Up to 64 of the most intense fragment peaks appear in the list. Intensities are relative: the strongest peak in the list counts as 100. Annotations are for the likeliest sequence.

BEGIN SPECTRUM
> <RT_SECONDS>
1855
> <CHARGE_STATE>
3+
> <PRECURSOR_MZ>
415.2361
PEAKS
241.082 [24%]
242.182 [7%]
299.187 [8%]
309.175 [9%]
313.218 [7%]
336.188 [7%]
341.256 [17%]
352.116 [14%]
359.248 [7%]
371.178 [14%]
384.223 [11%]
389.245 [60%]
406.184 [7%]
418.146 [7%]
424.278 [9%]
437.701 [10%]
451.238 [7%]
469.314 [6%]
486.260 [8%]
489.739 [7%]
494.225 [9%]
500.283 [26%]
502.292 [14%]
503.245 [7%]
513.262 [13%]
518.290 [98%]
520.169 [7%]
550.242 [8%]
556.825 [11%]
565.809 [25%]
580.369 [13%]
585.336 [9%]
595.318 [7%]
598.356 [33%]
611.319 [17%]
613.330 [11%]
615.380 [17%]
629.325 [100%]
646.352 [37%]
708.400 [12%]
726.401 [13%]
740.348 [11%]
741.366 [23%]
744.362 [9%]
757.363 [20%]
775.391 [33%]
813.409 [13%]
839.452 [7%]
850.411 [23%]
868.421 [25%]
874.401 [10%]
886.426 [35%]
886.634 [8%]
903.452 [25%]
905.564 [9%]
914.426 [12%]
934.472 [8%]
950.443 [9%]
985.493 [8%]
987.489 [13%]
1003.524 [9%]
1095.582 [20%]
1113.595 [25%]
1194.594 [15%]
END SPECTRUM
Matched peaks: b2 = 242.182; b3 = 341.256; y3 = 389.245; b4 = 469.314; y4-H2O = 500.283; y4 = 518.290; y9(2+) = 565.809; b5 = 598.356; y5-NH3 = 629.325; y5 = 646.352; b6-H2O = 708.400; b6 = 726.401; y6 = 775.391; y7-NH3 = 886.426; y7 = 903.452; y8-NH3 = 985.493; y9-NH3 = 1113.595
Matches:
  LKVQEQELTR, confident, 99%
Formula: C53H94N16O18 | Calculated mass: 1242.6932 Da | Matched intensity: 51% | Protein: Desmoplakin (DSP, P15924) | Taxon: Homo sapiens | Precursor neutral mass: 1242.686 Da | Stretches of unproven order: L8-R10

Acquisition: The sample was sourced from Homo sapiens. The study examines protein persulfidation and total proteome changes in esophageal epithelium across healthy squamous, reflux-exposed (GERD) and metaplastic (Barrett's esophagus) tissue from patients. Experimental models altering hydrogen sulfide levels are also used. Conditions of this sample: material: esophageal biopsy. Cleaved with trypsin. Acquisition was done on timsTOF Pro 2.